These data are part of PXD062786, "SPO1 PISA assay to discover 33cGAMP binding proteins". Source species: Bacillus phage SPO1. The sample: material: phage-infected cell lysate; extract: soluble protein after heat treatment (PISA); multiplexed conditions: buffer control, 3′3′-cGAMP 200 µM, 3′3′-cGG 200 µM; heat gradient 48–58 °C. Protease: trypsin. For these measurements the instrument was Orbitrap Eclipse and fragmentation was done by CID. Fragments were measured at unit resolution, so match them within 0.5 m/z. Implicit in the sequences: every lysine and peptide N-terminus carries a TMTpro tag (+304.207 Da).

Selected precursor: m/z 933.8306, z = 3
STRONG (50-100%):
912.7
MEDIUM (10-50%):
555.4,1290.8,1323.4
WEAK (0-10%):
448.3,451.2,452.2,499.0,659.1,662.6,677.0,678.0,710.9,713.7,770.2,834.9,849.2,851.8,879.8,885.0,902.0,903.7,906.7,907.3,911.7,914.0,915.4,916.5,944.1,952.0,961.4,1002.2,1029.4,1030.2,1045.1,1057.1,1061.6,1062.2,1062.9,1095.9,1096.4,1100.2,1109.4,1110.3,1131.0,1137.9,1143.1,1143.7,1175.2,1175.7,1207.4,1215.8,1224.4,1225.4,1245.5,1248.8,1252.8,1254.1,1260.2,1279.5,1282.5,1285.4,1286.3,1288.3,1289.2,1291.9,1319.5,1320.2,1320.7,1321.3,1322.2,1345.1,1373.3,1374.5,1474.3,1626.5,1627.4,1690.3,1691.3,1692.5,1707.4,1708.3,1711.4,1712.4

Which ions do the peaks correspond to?
ion	m/z
y1	451.2
y1 iso1	452.2
y4++	555.4
y3	677.0
y7++	713.7
y4	1109.4
y4 iso1	1110.3
b13	1690.3

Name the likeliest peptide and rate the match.
1. GM[+15.9949]TTSDFAEITTDKPEK: high, 99%

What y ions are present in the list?
y1, y3, y4 and y7.

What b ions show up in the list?
b13.